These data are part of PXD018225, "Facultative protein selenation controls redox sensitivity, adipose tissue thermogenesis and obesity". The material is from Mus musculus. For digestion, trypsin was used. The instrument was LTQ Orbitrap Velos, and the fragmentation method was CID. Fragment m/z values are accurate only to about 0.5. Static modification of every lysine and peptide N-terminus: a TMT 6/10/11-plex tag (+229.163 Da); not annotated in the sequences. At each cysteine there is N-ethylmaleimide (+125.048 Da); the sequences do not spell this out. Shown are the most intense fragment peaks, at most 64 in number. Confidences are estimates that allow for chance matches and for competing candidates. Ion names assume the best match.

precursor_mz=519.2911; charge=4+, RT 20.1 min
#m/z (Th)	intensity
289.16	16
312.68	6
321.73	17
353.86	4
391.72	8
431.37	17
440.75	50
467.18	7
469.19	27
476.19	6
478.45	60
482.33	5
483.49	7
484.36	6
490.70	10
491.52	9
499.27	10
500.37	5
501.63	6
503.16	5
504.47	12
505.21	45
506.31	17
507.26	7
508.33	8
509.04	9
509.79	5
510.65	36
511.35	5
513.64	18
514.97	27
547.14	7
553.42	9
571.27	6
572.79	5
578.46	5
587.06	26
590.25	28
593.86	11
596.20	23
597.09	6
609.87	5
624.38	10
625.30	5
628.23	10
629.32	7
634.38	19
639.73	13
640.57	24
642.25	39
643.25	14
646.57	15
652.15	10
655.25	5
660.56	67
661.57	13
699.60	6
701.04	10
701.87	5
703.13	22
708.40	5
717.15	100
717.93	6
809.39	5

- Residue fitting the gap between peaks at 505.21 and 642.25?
  The spacing comes out at 137.04. That corresponds to histidine (H), residue mass 137.06.

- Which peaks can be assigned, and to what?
  b7++ at 717.15, b6++ at 660.56, b7+++ at 478.45, b6+++ at 440.75, y4+ at 505.21, y5+ at 642.25, precursor-H2O++++ at 514.97, b5++ at 587.06, b10+++ at 596.20, y4+ M+1 at 506.31, y5++ at 321.73, y2+ at 289.16, y5+ M+1 at 643.25, y8++ at 509.04

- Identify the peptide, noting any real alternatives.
  KRWENFIHSENR
Reliability: near certain

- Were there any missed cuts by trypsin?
  The enzyme failed to cut after K1 and R2, giving a count of 2.

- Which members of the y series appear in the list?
  y2, y4, y5 and y8.

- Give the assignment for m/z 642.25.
  The ion y5+ accounts for m/z 642.25: the last 5 residues (HSENR), charge 1+.